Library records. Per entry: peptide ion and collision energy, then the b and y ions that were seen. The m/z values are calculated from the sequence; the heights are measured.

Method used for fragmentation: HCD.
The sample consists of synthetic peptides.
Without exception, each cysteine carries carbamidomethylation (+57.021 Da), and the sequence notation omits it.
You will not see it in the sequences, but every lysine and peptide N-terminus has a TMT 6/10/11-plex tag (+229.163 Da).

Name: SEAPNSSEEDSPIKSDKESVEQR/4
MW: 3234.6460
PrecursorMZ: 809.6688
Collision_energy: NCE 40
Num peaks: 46
175.119 23 y1
303.178 43 y2
317.202 13 b1
432.220 4 y3
446.245 55 b2
517.282 100 b3
531.289 3 y4
552.814 27 y7^2+
555.318 1 y10^3+
610.328 1 y8^2+
614.335 3 b4
618.321 16 y5
625.363 8 y12^3+
653.844 5 y9^2+
654.374 25 y13^3+
692.716 3 y14^3+
728.378 24 b5
747.363 4 y6
778.745 1 y16^3+
815.410 9 b6
832.473 6 y10^2+
836.766 1 y18^3+
873.452 2 b18^3+
874.780 1 y19^3+
889.015 4 y11^2+
907.131 3 y20^3+
937.541 13 y12^2+
965.494 2 b14^2+
978.499 2 b21^3+
981.057 19 y13^2+
1021.185 4 b22^3+
1031.484 7 b8
1038.571 6 y14^2+
1066.523 5 b16^2+
1103.092 4 y15^2+
1104.621 13 y7
1160.527 4 b9
1167.613 4 y16^2+
1211.129 3 y17^2+
1219.648 3 y8
1254.645 2 y18^2+
1275.554 14 b10
1306.680 5 y9
1311.667 1 y19^2+
1360.193 2 y20^2+
1362.586 3 b11

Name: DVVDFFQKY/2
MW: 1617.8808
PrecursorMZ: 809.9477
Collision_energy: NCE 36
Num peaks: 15
345.197 66 b1
444.266 44 b2
539.339 30 y2
543.334 28 b3
658.361 100 b4
667.398 21 y3
719.411 15 b8^2+
805.429 33 b5
814.466 20 y4
952.498 21 b6
961.534 36 y5
1076.561 19 y6
1080.556 14 b7
1175.630 13 y7
1274.698 10 y8

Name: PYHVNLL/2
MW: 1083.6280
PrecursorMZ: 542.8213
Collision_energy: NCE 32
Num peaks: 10
132.102 2 y1
245.186 5 y2
359.229 1 y3
363.710 18 b4^2+
420.732 100 b5^2+
477.274 18 b6^2+
490.286 13 b2
627.345 30 b3
726.414 9 b4
840.457 4 b5

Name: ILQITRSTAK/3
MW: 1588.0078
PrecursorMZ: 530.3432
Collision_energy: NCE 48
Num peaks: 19
343.254 100 b1
376.276 94 y1
396.250 2 y5^2+
446.774 3 y6^2+
447.313 39 y2
456.338 77 b2
477.819 6 b6^2+
503.316 2 y7^2+
521.335 2 b7^2+
548.361 18 y3
567.346 3 y8^2+
571.858 2 b8^2+
584.397 76 b3
607.377 2 b9^2+
623.888 6 y9^2+
635.393 28 y4
697.481 13 b4
798.529 4 b5
1246.768 2 y9

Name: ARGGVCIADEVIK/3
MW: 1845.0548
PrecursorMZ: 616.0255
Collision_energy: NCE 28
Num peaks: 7
376.276 67 y1
489.360 67 y2
507.789 33 b8^2+
565.303 100 b9^2+
629.824 67 b10^2+
679.358 33 b11^2+
717.471 33 y4

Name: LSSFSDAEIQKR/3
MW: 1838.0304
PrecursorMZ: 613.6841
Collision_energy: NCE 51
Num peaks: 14
175.119 100 y1
343.254 55 b1
387.263 12 y4^2+
430.286 44 b2
487.303 16 y6^2+
517.318 71 b3
664.387 25 b4
751.419 14 b5
773.519 9 y4
866.446 66 b6
937.483 10 b7
973.599 12 y6
1066.525 11 b8
1088.626 6 y7